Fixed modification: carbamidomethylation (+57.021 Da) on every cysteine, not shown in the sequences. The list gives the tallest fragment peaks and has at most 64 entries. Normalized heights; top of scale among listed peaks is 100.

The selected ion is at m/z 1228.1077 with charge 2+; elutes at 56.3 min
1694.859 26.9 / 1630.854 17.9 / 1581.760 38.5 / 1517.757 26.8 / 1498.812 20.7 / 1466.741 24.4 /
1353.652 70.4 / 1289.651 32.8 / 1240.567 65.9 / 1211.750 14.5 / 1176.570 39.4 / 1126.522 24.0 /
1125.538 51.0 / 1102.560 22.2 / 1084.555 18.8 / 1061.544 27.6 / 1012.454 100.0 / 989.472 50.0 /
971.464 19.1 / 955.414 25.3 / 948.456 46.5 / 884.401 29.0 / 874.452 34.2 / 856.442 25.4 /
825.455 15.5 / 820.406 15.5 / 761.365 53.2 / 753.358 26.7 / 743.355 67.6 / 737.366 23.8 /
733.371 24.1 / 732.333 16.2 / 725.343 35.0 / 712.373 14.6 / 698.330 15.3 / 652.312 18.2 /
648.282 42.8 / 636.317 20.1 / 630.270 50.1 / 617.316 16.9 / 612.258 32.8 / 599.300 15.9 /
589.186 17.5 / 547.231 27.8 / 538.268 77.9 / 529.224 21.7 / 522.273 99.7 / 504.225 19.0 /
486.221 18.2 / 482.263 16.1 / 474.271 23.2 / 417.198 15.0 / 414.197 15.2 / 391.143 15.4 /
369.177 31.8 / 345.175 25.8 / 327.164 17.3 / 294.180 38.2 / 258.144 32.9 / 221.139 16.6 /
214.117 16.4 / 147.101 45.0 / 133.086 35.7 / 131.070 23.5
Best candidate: SGLSSDTLLDILDLGAM(ox)TNPMFK [55%] or SGLSSDTLLDILDLGAMTNPM(ox)FK [40%]
The peaks do not settle the modification site.
Neutral mass: 2454.201 Da
Fragment assignments (first sequence): y9 1012.454, y4 522.273, y12 1353.652, b8-H2O 743.355, y11 1240.567, b8 761.365, y10 1125.538, b7-H2O 630.270, b10 989.472, y9-CH4SO 948.456, b7 648.282, y11-CH4SO 1176.570, y14 1581.760, y2 294.180, b9 874.452, b3 258.144, y12-CH4SO 1289.651, y7 884.401, b6 547.231, y10-CH4SO 1061.544, y15 1694.859, y14-CH4SO 1517.757, b4 345.175, b9-H2O 856.442, y13 1466.741, a8 733.371, y6 737.366, b11 1102.560, b6-H2O 529.224, y5 636.317, b10-H2O 971.464, b11-H2O 1084.555, y15-CH4SO 1630.854, b4-H2O 327.164, int SSDT 391.143, b5-H2O 414.197, int SDTL 417.198

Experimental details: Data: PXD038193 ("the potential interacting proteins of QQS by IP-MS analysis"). Sample source (organism): Arabidopsis thaliana. Experimental condition: material: anthers; time: flower stage 12-15; genotype: wild type; extract: anti-FLAG immunoprecipitation. Proteins were proteolysed with trypsin. The mass spectrometer used was LTQ, with HCD as the fragmentation method.